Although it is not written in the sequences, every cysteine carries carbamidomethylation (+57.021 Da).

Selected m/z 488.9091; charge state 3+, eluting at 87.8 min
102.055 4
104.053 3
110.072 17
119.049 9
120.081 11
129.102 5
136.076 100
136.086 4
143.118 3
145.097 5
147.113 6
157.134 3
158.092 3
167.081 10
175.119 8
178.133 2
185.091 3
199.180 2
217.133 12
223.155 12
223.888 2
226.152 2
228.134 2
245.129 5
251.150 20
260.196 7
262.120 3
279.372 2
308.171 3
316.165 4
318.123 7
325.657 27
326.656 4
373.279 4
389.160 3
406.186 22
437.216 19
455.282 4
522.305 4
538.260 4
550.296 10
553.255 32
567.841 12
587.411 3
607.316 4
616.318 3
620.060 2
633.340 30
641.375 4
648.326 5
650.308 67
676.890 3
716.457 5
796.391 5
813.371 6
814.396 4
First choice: HLGEITYPFACR with an M+1 precursor
Probability: 99%
Modified residues: only the fixed ones
Molecular formula: C66H98N18O18S
Theoretical neutral mass: 1462.7027 Da
Explained intensity: 76%
Backbone bonds with an ion: 9 of 11
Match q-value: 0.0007
From protein: Zinc finger transcription factor Trps1 (TRPS1, Q9UHF7)
Residues: 577-588
Annotation:
102.055 4 immonium E
104.053 3 ?
110.072 17 immonium H
119.049 9 ?
120.081 11 immonium F
129.102 5 ?
136.076 100 immonium Y
136.086 4 ?
143.118 3 ?
145.097 5 ?
147.113 6 ?
157.134 3 ?
158.092 3 y1-NH3
167.081 10 ?
175.119 8 y1
178.133 2 ?
185.091 3 ?
199.180 2 ?
217.133 12 int(PF-CO)
223.155 12 a2
223.888 2 ?
226.152 2 ?
228.134 2 ?
245.129 5 int(PF)
251.150 20 b2
260.196 7 ?
262.120 3 ?
279.372 2 ?
308.171 3 b3
316.165 4 int(PFA)
318.123 7 y2-NH3
325.657 27 y5^2
326.656 4 ?
373.279 4 ?
389.160 3 y3-NH3
406.186 22 y3
437.216 19 b4
455.282 4 ?
522.305 4 a5
538.260 4 ?
550.296 10 b5
553.255 32 y4
567.841 12 ?
587.411 3 ?
607.316 4 ?
616.318 3 ?
620.060 2 ?
633.340 30 b6-H2O
641.375 4 ?
648.326 5 ?
650.308 67 y5
676.890 3 ?
716.457 5 ?
796.391 5 b7-H2O
813.371 6 y6
814.396 4 ?

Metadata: Taxon: Homo sapiens. Digestion of the proteins employed trypsin. Precursors were fragmented using HCD; instrument: Q Exactive.